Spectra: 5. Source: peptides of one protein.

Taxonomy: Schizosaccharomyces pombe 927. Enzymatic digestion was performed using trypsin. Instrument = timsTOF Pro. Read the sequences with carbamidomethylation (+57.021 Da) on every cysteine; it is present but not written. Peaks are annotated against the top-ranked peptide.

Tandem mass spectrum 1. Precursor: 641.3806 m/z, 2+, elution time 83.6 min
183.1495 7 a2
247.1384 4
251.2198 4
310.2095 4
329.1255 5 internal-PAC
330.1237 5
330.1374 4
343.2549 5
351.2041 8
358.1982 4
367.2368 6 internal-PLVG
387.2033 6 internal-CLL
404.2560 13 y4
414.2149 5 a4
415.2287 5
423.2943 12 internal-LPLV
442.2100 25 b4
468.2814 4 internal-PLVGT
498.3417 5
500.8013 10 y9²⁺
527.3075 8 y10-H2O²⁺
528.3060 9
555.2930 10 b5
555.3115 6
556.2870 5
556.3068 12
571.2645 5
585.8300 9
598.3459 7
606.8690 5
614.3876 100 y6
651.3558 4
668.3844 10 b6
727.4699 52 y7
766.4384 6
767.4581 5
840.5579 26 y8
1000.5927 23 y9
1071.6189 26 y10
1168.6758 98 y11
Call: LPACLLPLVGTK
How sure: 99%
Other contenders: none close

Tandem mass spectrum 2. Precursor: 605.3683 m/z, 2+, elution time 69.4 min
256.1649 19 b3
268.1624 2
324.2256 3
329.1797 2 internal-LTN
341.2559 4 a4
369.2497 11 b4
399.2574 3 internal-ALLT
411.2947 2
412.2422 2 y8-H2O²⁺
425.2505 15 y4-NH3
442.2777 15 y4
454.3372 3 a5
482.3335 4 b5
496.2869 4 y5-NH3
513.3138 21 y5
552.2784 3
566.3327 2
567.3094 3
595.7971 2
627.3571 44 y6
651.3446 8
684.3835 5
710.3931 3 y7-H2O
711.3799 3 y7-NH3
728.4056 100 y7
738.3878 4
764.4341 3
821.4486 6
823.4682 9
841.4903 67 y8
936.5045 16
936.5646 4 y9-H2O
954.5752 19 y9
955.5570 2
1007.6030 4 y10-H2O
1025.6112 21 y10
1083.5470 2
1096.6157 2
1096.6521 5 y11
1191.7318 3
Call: LAALLTNAPGIR
How sure: 99%
Other contenders: none close

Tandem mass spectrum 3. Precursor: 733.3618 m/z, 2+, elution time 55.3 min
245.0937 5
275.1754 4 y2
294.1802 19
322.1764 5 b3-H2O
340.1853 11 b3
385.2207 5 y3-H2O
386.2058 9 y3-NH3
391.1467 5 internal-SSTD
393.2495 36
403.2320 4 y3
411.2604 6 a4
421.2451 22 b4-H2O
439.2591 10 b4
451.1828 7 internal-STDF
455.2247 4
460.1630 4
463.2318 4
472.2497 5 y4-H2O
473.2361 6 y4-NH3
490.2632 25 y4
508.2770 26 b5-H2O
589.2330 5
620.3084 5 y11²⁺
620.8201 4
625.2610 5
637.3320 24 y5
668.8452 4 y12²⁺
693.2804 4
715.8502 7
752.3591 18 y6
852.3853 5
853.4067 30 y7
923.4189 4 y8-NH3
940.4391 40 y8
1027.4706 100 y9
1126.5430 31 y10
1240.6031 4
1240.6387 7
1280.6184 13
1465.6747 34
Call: EPLVSSTDFSQQK
How sure: 99%
Other contenders: none close

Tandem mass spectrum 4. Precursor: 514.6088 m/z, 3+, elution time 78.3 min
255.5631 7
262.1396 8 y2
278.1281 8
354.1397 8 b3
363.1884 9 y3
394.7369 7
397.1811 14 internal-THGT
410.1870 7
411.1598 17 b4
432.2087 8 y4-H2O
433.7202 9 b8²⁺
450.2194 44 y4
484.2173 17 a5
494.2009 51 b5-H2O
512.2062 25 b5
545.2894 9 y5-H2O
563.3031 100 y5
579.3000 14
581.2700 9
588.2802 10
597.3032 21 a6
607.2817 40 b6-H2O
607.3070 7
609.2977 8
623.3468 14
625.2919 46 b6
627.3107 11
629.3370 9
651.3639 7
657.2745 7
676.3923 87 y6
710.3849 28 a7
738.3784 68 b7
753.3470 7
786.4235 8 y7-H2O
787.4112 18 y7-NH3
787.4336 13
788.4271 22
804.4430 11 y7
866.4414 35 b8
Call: DTHGTILQLLSTDK
How sure: 99%
Other contenders: none close

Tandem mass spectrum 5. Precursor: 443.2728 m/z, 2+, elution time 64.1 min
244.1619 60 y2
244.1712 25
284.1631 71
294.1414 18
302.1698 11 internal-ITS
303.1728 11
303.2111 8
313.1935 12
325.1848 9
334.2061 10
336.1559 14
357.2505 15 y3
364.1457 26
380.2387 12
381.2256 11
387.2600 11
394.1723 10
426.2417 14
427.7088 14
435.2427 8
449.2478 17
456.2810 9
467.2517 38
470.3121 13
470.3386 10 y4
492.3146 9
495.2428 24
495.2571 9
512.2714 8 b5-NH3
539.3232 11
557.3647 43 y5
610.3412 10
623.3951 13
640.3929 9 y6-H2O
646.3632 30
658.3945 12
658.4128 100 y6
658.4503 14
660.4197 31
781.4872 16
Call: NITSLLPK
How sure: 99%
Other contenders: none close

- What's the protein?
  Aspartate--tRNA ligase, mitochondrial (msd1, O94242).

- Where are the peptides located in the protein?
  LPACLLPLVGTK (6-17), DTHGTILQLLSTDK (42-55), EPLVSSTDFSQQK (63-75), NITSLLPK (317-324), LAALLTNAPGIR (558-569).

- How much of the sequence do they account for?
  The covered part amounts to 59 of 611 residues (10%).